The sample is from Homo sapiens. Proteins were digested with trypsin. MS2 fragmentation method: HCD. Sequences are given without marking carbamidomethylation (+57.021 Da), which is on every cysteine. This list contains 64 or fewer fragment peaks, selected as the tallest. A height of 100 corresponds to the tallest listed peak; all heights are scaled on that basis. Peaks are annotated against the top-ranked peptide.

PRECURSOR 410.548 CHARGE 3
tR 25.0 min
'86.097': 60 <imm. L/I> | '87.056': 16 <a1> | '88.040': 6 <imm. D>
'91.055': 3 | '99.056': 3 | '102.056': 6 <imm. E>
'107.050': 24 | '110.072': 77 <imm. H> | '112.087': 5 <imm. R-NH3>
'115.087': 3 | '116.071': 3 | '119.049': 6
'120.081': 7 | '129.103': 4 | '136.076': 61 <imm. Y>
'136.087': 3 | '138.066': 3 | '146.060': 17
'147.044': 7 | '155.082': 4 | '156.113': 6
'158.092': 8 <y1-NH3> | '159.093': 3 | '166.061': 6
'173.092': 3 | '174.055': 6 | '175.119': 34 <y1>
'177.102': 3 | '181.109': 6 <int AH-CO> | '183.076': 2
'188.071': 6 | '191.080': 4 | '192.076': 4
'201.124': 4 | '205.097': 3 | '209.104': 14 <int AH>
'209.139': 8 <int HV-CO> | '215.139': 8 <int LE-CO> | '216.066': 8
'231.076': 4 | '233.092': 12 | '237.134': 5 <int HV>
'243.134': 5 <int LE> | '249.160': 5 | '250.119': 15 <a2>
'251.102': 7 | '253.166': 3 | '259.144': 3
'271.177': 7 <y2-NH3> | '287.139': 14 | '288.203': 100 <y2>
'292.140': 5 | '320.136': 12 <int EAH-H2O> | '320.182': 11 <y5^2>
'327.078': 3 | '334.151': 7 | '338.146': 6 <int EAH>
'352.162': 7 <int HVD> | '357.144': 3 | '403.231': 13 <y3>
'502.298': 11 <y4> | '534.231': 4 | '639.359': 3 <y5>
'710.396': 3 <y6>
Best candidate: NYLEAHVDLR
P(correct): 0.99
Other contenders: -
Elemental formula: C54H84N16O17
Calculated monoisotopic mass: 1228.6200 Da
Explained intensity: 71%
Bonds covered: 6 of 9